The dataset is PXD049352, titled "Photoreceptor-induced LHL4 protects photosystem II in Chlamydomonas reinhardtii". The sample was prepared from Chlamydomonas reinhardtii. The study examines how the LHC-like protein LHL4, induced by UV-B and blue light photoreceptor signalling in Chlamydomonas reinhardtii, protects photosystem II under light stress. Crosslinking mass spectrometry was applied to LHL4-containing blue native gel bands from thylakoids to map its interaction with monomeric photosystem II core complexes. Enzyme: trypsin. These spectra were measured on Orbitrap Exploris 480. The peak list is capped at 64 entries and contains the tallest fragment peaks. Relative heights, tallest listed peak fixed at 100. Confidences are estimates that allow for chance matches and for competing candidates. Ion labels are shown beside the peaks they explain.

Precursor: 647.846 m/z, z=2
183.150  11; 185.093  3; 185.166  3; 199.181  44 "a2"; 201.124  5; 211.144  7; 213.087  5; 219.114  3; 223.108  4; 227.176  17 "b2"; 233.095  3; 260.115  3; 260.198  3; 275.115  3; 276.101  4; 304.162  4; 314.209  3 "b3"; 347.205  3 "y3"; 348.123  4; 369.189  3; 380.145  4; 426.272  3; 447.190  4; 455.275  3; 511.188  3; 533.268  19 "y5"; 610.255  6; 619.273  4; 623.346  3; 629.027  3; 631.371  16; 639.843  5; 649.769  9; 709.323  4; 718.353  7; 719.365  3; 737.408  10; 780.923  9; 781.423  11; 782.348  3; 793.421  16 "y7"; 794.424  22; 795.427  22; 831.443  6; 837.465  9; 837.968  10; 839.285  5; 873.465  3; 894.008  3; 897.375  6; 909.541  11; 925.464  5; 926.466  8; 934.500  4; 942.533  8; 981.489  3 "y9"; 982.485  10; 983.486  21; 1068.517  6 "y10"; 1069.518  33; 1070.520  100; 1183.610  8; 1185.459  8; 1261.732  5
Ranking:
- LLSGMFLGETAR (90%)
Formula: C57H95N15O17S | Backbone bonds with an ion: 5 of 11 | Protein's organism: Chlamydomonas reinhardtii | Residues the ladder does not order: G4-M5, F6-L7, G8-E9, T10-R12